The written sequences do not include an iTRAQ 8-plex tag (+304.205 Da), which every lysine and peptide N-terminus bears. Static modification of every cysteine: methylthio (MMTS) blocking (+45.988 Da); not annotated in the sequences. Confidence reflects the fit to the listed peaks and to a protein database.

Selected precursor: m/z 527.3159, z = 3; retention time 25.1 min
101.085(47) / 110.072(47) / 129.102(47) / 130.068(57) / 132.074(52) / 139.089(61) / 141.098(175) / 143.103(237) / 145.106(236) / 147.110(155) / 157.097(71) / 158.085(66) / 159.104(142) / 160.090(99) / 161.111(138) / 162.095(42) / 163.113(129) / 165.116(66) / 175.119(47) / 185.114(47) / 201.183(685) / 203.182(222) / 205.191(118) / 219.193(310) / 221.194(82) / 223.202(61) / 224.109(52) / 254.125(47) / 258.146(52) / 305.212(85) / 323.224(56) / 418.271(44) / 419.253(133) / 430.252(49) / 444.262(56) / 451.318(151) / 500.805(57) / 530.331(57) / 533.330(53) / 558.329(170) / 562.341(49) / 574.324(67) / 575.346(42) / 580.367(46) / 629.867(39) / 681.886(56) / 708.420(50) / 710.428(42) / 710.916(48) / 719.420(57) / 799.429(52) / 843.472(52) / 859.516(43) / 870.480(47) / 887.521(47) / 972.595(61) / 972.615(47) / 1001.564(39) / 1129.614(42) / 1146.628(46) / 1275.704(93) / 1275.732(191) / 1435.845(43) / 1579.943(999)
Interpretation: NRPGSALEK (90%)
Mods: only the fixed ones | Mass error: -2.8 ppm | Matched intensity: 28% | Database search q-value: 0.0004 | From protein: Cytochrome b-c1 complex subunit 1, mitochondrial (UQCRC1, P31930) | Residues: 103-111 | Protein's organism: Homo sapiens | Neutral mass: 1578.926 Da | Order not shown by the fragments: P3-A6
Peak annotations: tag ion = 305.21, b1 = 419.25, b6++ = 444.26, y1 = 451.32, b7++ = 500.81, b2-NH3 = 558.33, y2-H2O = 562.34, b2 = 575.35, y2 = 580.37, b5-NH3 = 799.43, b6-NH3 = 870.48, b8 = 1129.61, prec = 1579.94

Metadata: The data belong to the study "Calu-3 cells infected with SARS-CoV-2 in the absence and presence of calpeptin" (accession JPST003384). Species of origin: Homo sapiens. Sample details: strain: Calu-3; material: cells. Digestion of the proteins employed trypsin. The instrument was TripleTOF 5600.